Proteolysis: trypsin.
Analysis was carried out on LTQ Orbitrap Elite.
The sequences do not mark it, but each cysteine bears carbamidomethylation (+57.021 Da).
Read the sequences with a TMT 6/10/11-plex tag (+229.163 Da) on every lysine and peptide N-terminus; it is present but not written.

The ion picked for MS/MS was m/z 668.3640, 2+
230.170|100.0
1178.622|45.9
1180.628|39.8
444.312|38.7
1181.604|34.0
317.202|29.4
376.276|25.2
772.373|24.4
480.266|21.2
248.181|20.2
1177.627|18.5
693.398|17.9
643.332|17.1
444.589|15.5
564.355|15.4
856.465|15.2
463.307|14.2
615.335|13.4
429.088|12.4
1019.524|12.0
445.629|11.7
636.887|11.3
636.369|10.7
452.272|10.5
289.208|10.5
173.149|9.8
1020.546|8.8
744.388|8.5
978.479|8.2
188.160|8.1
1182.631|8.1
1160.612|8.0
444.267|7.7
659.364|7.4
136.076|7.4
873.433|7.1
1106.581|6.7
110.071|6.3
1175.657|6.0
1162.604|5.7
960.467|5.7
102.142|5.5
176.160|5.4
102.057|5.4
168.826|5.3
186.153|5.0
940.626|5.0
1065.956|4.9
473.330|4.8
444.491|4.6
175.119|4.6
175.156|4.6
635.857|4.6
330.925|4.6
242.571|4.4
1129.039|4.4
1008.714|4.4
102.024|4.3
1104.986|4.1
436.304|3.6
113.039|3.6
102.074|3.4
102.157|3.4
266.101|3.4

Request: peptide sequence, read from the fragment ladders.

Precursor at m/z 668.3640 and 2+, hence neutral mass 1334.713 Da.

Start at 19.018 (water plus a proton) and follow the y series from the C-terminus:
y1 376.276: +357.258 = K(+229.16)
y2 463.307: +87.031 = S
y3 564.355: +101.048 = T
y4 693.398: +129.043 = E
y5 856.465: +163.067 = Y
y6 1019.524: +163.059 = Y
Last y ion to MH+: 316.20 = S with the terminal +229.16

The b series goes from the N-terminus, and its starting value is a proton (1.007):
b1 317.202: +316.195 = S with the terminal +229.16
b2 480.266: +163.064 = Y
b3 643.332: +163.066 = Y
b4 772.373: +129.041 = E
Whole peptide (MH+, less water) minus the last b ion: 545.34 = a gap of unknown composition

The match is SYYETSK (calculated mass 1334.712 Da).

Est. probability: 99%
Assignments: 376.276 y(1) +K, 463.307 y(2) +S, 564.355 y(3) +T, 693.398 y(4) +E, 856.465 y(5) +Y, 1019.524 y(6) +Y, 317.202 b(1) +S, 480.266 b(2) +Y, 643.332 b(3) +Y, 772.373 b(4) +E, 289.208 a(1), 452.272 a(2), 615.335 a(3), 659.364 precursor-18^2+, 136.076 immonium Y, 230.170 whole tag